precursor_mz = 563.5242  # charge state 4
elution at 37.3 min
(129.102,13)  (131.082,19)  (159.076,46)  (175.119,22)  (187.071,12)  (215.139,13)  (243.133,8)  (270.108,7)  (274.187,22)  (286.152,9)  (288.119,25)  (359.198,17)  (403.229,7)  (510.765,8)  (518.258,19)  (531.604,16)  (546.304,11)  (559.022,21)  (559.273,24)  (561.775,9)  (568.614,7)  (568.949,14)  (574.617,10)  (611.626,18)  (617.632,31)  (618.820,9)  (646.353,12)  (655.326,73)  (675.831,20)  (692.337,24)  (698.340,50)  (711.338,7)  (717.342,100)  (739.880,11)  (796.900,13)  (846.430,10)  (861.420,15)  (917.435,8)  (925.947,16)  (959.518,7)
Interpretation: TGELEENKDIM(diox)LEAKDEVR [90%]
Mods: dioxidation on M11; Chemical formula: C92H155N25O38S; Precursor error: -0.4 ppm; Bond coverage: 17 of 18; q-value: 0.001; Source protein: Chromosome condensation protein dpy-27 (dpy-27, P48996); Species: Caenorhabditis elegans
Marked peaks: {"a2": 131.082, "b2": 159.076, "y1": 175.119, "int GE": 187.071, "int EL-28": 215.139, "int EL": 243.133, "b3-18": 270.108, "y2": 274.187, "b3": 288.119, "y6^2": 359.198, "y3": 403.229, "y4": 518.258, "y13^3": 531.604, "p-18^4": 559.022, "p-17^4": 559.273, "y9^2": 561.775, "y14^3": 574.617, "y15^3": 617.632, "y5": 646.353, "y16^3": 655.326, "y11^2": 675.831, "y17^3": 698.340, "y18^3": 717.342, "y12^2": 739.880, "y13^2": 796.900, "y7": 846.430, "y14^2": 861.420, "y15-17^2": 917.435, "y15^2": 925.947, "y8": 959.518}

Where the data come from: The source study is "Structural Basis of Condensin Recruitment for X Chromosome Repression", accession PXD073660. Sample source (organism): Caenorhabditis elegans. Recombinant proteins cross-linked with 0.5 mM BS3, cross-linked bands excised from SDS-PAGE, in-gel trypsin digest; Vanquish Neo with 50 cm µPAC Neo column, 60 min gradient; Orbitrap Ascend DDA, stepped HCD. Conditions of this sample: treatment: BS3 cross-linking; dose: 0.5 mM BS3; extract: in-gel trypsin digest of cross-linked bands. Enzyme used for proteolysis: trypsin. Data acquired on Orbitrap Ascend.